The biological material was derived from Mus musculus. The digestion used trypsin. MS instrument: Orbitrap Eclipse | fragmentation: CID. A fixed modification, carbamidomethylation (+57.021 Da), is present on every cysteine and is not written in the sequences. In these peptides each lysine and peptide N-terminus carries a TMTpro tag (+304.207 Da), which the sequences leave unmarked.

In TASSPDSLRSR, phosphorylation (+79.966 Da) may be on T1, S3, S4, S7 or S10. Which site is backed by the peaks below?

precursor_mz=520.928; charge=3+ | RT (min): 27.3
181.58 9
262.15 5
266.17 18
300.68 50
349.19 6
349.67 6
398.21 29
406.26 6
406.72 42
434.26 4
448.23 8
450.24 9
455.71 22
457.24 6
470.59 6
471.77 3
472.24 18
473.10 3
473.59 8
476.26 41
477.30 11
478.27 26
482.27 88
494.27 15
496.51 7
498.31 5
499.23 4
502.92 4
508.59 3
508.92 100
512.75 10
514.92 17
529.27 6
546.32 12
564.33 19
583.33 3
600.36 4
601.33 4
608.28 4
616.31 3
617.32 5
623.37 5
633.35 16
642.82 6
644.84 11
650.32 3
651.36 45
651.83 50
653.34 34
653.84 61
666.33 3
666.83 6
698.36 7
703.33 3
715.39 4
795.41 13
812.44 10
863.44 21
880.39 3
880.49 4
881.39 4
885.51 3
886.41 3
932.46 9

The ions y7^2 at 455.71, b4 at 651.36 and b6 at 863.44 fit S7 and not S4. The assignment to S7 agrees with y2 at 262.15, y4^2 at 266.17 and b9^2 at 650.32, while the assignment to S10 does not. When tested against y7^2 at 455.71, b4 at 651.36 and b6 at 863.44, the placement at S7 holds and the placement at S3 does not. Answer: S7 (TASSPDS(+79.97)LRSR).

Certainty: 0.99
Ion assignments:
- 262.15: y2
- 266.17: y4^2
- 300.68: y5-H3PO4^2
- 349.67: y5^2
- 406.26: b1
- 406.72: y7-H3PO4^2
- 450.24: y8-H3PO4^2
- 455.71: y7^2
- 477.30: b2
- 499.23: y8^2
- 514.92: prec-H2O^3
- 529.27: y10-H3PO4^2
- 546.32: b3-H2O
- 564.33: b3
- 600.36: y5-H3PO4
- 601.33: b9-H3PO4^2
- 623.37: a4
- 633.35: b4-H2O
- 644.84: b10-H3PO4^2
- 650.32: b9^2
- 651.36: b4
- 715.39: y6-H3PO4
- 812.44: y7-H3PO4
- 863.44: b6
- 932.46: b7-H3PO4